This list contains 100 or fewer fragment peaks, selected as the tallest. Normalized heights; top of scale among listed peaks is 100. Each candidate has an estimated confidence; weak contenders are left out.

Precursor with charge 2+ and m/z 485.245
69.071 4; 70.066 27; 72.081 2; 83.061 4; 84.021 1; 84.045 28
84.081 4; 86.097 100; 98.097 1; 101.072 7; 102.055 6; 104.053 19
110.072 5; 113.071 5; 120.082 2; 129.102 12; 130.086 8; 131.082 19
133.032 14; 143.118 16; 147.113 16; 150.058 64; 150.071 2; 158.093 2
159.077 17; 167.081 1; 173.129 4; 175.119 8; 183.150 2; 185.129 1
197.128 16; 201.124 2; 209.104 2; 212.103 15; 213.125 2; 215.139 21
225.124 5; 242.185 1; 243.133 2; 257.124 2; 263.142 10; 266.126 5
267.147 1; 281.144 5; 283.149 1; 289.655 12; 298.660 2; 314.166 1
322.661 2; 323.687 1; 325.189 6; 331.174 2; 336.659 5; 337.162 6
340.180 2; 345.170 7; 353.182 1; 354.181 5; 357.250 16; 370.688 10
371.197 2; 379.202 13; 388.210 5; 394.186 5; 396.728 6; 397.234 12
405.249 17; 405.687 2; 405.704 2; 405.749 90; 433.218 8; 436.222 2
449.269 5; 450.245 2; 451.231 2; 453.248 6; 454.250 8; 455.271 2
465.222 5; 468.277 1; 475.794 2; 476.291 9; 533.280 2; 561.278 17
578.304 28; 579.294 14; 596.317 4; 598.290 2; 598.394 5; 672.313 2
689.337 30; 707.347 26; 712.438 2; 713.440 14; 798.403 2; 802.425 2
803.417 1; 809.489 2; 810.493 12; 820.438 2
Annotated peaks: 150.058 (y1 +M) | 263.142 (y2 +I) | 243.133 (b2 +EL) | 314.166 (b3 +A) | 451.231 (b4 +H) | 579.294 (b5 +Q) | 707.347 (b6 +Q) | 354.181 (b6^2+) | 820.438 (b7 +I) | 225.124 (b2-H2O) | 433.218 (b4-H2O) | 561.278 (b5-H2O) | 281.144 (b5-H2O^2+) | 689.337 (b6-H2O) | 345.170 (b6-H2O^2+) | 802.425 (b7-H2O) | 803.417 (b7-NH3) | 102.055 (a1) | 215.139 (a2) | 337.162 (int. AHQ) | 394.186 (int. HQQ) | 450.245 (int. LAHQ) | 465.222 (int. AHQQ) | 84.045 (Imm-E-H2O) | 86.097 (Imm-L/I) | 101.072 (Imm-Q) | 104.053 (Imm-M) | 110.072 (Imm-H)
ID: ELAHQQIM - almost certain
Chemical formula: C41H68N12O13S
Backbone bonds with an ion: 6 of 7
Specificity: one end was not made by the enzyme

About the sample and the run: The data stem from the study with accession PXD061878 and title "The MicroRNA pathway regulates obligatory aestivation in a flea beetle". Species: Psylliodes chrysocephalus. Sample details: material: whole body, adult females (pool of 4). Proteins were proteolysed with trypsin. Mass spectrometer: Q Exactive. Fragmentation method: HCD.